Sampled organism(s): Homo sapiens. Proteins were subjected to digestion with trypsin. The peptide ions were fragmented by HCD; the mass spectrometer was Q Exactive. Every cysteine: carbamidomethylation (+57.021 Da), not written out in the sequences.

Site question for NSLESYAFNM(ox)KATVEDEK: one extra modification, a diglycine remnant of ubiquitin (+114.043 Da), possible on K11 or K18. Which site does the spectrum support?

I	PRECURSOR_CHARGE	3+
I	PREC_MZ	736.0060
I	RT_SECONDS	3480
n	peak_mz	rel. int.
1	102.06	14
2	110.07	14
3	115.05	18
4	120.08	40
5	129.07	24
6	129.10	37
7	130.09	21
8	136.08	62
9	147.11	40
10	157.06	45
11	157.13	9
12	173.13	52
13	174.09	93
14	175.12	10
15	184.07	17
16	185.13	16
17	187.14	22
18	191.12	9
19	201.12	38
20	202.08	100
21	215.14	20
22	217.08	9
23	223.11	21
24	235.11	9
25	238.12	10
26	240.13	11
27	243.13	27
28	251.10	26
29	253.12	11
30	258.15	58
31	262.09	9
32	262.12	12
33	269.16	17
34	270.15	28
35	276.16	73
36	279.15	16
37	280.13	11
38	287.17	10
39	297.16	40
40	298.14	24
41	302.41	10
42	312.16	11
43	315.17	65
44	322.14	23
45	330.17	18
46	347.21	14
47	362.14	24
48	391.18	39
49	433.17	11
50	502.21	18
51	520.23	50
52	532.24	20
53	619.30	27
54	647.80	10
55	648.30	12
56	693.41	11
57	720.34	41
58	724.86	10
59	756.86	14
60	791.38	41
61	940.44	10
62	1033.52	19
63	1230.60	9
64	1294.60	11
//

On the basis of y2 at 276.16, y4 at 520.23 and y6 at 720.34, the site that fits is K11, not K18. The modified residue is K11: NSLESYAFNM(ox)K(gg)ATVEDEK.

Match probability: 0.99
Matched peaks: 202.08 b2; 174.09 a2; 276.16 y2; 315.17 b3; 136.08 imm(Y); 258.15 y2-H2O; 173.13 internal SL-CO; 520.23 y4; 720.34 y6; 791.38 y7; 147.11 y1; 120.08 imm(F); 297.16 b3-H2O; 391.18 y3; 201.12 internal SL; 129.10 y1-H2O; 619.30 y5; 243.13 internal LE; 251.10 internal SY; 298.14 b3-NH3; 322.14 internal SYA; 130.09 y1-NH3; 223.11 internal SY-CO; 215.14 internal LE-CO; 1033.52 y8; 330.17 internal SLE; 502.21 y4-H2O; 184.07 b2-H2O; 102.06 imm(E); 756.86 y12²⁺; 648.30 y10²⁺ 13C; 262.12 internal FN; 312.16 internal SLE-H2O; 1294.60 y10; 647.80 y10²⁺; 724.86 y12-CH4SO²⁺; 287.17 a3; 235.11 internal YA; 262.09 internal NM(ox); 217.08 internal ES; 1230.60 y10-CH4SO